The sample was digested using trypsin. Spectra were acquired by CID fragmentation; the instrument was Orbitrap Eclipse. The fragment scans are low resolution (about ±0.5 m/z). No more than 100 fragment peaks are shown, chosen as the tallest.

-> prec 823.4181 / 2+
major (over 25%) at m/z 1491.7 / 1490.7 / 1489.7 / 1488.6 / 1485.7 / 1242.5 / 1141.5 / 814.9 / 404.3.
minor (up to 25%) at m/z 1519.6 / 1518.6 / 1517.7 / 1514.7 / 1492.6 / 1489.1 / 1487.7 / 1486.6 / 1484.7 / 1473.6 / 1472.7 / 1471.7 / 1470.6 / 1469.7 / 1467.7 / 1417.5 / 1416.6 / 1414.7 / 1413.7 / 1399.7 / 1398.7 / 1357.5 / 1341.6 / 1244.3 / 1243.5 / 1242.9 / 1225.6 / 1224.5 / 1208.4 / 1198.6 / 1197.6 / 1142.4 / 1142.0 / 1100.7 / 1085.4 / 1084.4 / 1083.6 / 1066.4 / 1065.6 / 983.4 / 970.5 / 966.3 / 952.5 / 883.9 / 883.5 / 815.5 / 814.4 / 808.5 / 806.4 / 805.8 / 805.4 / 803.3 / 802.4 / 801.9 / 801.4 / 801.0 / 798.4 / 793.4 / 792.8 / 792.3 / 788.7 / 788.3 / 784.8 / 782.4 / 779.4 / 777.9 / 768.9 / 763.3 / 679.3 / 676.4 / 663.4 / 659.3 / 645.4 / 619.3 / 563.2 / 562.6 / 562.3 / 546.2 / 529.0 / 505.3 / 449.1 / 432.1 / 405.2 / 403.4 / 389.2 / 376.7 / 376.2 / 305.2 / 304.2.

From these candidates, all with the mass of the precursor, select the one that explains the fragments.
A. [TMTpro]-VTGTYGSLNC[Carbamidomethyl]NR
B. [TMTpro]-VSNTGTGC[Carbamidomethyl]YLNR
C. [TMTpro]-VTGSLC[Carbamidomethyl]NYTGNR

A
b and y ions that find a matching peak: 18 for A, 8 for B and 9 for C.

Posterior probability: 99%
Peaks accounted for:
1242.5 y11
404.3 b1
1141.5 y10
814.4 prec-H2O++
983.4 y8
663.4 b4
505.3 b2
970.5 b7
376.2 a1
1197.6 b9
1471.7 b11
1083.6 b8
563.2 y4
883.5 b6
1472.7 b11 iso1
808.5 b5-H2O
546.2 y4-NH3
763.3 y6
1065.6 b8-H2O
798.4 a5
562.3 b3
1357.5 b10
645.4 b4-H2O
676.4 y5
952.5 b7-H2O
1225.6 y11-NH3
449.1 y3
1198.6 b9 iso1
1224.5 y11-H2O
405.2 b1 iso1